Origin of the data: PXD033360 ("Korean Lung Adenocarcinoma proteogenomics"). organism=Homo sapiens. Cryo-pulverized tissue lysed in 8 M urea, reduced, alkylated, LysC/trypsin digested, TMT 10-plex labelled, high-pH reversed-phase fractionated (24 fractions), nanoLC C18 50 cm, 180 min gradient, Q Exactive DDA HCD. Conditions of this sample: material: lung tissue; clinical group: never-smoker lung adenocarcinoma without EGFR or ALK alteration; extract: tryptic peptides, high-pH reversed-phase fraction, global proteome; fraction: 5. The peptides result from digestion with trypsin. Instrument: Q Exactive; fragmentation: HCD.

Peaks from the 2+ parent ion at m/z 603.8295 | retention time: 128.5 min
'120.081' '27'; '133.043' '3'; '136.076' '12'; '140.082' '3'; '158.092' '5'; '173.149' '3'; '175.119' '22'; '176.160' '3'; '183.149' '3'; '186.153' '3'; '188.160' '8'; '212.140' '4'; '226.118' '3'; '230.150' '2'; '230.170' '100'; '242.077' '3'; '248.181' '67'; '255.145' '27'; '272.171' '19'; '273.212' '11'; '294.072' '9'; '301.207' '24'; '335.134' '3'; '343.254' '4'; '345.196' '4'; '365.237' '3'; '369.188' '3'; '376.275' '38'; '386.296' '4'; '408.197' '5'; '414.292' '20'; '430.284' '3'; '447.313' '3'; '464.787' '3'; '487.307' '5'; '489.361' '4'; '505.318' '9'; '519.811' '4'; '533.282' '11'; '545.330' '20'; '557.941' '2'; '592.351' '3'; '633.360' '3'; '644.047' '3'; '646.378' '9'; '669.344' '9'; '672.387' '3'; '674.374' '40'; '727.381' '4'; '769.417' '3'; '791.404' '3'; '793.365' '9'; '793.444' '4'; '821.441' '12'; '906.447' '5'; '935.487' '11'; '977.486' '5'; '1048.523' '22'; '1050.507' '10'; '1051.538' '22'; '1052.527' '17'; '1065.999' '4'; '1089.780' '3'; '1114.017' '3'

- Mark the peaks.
  imm(F): 120.081
y1-NH3: 158.092
y1: 175.119
cleaved tag: 230.170
y2-NH3: 255.145
y2: 272.171
a1: 273.212
b1: 301.207
y3-NH3: 369.188
a2: 386.296
b2: 414.292
y4: 533.282
b3: 545.330
a4: 646.378
b4: 674.374
y6: 793.365
a5: 793.444
b5: 821.441
y7: 906.447
b6: 935.487

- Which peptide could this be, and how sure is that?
  [+229.1629]-AIMEFNPR
Estimated confidence: 99%
Alternatives: nothing close

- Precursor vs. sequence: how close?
  The theoretical m/z is 603.8288, which gives an error of +1.2 ppm.